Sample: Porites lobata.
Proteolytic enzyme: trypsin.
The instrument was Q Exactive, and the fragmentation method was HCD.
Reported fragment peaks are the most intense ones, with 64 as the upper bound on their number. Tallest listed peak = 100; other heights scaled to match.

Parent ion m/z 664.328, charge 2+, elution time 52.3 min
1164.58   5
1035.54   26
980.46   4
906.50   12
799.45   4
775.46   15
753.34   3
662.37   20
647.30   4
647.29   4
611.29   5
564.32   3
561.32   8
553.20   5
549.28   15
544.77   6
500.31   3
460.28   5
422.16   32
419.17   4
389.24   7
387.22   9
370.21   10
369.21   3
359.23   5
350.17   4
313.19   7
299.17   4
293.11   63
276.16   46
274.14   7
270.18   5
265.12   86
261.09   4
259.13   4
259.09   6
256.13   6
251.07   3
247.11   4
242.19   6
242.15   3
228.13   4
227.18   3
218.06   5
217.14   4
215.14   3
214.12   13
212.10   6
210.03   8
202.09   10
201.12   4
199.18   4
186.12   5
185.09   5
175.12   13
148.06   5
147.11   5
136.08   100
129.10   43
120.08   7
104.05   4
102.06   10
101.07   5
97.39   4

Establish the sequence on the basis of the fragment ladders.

For the precursor at m/z 664.328 in charge state 2+, the neutral mass is 1326.641 Da.

Reading from the C-terminal end, the y series starts at water plus a proton (19.018):
y1 148.06: +129.04 = E
y2 276.16: +128.10 = K
y3 389.24: +113.08 = L/I
y4 460.28: +71.04 = A
y5 561.32: +101.04 = T
y6 662.37: +101.05 = T
y7 775.46: +113.09 = L/I
y8 906.50: +131.04 = M
y9 1035.54: +129.04 = E
y10 1164.58: +129.04 = E
MH+ exceeds the last y ion by 163.07, corresponding to Y

The b ions, taken from the N-terminus, build up from a proton (1.007):
b2 293.11: +292.10 = maybe E + Y; order not shown
b3 422.16: +129.05 = E
b4 553.20: +131.04 = M

The matched sequence, YEEMITTAIKE, has a theoretical mass of 1326.638 Da. These steps cannot tell L from I.

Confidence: 99%
Fragment assignments:
imm. E 102.06
imm. M 104.05
imm. Y 136.08
y(1) 148.06
internal-IT 215.14
internal-IK 242.19
internal-TTA-H2O 256.13
internal-EE 259.09
y(2)-NH3 259.13
internal-EM 261.09
a(2) 265.12
internal-TTA 274.14
y(2) 276.16
b(2) 293.11
internal-ITTA 387.22
y(3) 389.24
b(3) 422.16
y(4) 460.28
b(4) 553.20
y(5) 561.32
y(6) 662.37
y(7) 775.46
y(8) 906.50
y(9) 1035.54
y(10) 1164.58